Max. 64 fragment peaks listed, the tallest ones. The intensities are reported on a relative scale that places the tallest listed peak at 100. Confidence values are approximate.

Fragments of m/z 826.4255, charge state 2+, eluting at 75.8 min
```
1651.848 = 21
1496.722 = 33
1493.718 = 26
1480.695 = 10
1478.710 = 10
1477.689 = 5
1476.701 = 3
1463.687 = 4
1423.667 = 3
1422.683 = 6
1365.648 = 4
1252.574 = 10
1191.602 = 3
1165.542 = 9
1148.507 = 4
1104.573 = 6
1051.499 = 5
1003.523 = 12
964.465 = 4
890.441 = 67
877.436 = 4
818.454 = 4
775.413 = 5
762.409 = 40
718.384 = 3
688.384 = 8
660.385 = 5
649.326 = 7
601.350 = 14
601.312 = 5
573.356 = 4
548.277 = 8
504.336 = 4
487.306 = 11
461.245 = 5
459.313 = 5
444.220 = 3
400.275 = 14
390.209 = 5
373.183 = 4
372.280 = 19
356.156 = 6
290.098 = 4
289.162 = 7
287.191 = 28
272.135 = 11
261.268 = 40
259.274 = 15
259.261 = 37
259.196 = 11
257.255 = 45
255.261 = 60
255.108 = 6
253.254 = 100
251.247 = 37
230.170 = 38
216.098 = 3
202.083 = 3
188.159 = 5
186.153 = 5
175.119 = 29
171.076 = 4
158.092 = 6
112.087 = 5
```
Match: [+229.1629]-GLSNSSDLTSATNR
Assignment confidence: very high
PTMs: a TMT 6/10/11-plex tag on the N-terminus | Elemental formula: C63[13C]4H115N20[15N]O27 | Theoretical neutral mass: 1650.8376 Da | Bonds covered: 13 of 13 | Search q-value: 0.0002 | Protein: Uncharacterized protein (MGAL_10B006584, A0A8B6BZ76) | Position in protein: 510-523 | Order not shown by the fragments: none
Interpreted peaks:
- 112.087: imm. R-NH3
- 158.092: y1-NH3
- 175.119: y1
- 230.170: tag ion
- 259.196: a1
- 272.135: y2-NH3
- 287.191: b1
- 289.162: y2
- 290.098: internal-SSD
- 372.280: a2
- 373.183: y3-NH3
- 390.209: y3
- 400.275: b2
- 444.220: y4-NH3
- 459.313: a3
- 461.245: y4
- 487.306: b3
- 548.277: y5
- 573.356: a4
- 601.350: b4
- 649.326: y6
- 660.385: a5
- 688.384: b5
- 762.409: y7
- 775.413: b6
- 877.436: y8
- 890.441: b7
- 964.465: y9
- 1003.523: b8
- 1051.499: y10
- 1104.573: b9
- 1148.507: y11-NH3
- 1165.542: y11
- 1191.602: b10
- 1252.574: y12
- 1365.648: y13
- 1651.848: p

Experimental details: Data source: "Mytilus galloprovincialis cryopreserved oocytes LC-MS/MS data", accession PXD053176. Sample organism: Mytilus galloprovincialis. The sample: material: oocytes; multiplexed conditions: seawater control, DMSO 1.5 M, ethylene glycol 1.5 M, each cryoprotectant with flash freezing or monitored slow freezing; fraction: 3. Proteins were subjected to digestion with trypsin. Analysis was carried out on LTQ Orbitrap Elite.